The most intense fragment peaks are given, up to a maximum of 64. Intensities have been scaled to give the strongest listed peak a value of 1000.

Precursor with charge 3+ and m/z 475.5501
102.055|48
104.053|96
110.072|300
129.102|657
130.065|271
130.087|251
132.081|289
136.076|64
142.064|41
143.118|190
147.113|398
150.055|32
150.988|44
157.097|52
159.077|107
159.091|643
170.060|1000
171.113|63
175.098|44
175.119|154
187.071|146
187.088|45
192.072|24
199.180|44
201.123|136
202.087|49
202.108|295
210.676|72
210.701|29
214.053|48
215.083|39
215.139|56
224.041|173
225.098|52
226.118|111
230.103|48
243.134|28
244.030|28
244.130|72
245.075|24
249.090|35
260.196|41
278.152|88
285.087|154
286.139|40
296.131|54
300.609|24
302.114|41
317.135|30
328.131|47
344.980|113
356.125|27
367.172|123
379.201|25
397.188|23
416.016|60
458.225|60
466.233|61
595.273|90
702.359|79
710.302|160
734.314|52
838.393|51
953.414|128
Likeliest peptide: WDAVDKDESTMK (0.99)
Chemical formula: C60H93N15O23S | Share of listed intensity explained: 36% | Backbone bonds with an ion: 9 of 11
Annotation: 147.113 (y1 +K); 278.152 (y2 +M); 379.201 (y3 +T); 466.233 (y4 +S); 595.273 (y5 +E); 710.302 (y6 +D); 838.393 (y7 +K); 953.414 (y8 +D); 302.114 (b2 +WD); 129.102 (y1-H2O); 130.087 (y1-NH3); 286.139 (internal DAV); 458.225 (internal VDKD); 102.055 (imm(E)); 104.053 (imm(M)); 159.091 (imm(W))

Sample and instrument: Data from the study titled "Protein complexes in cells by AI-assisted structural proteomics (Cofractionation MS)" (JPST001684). The specimen is from Bacillus subtilis subsp. subtilis str. 168. Sample conditions: strain: 168. Enzyme used for proteolysis: trypsin. The experiment used Q Exactive as its mass spectrometer.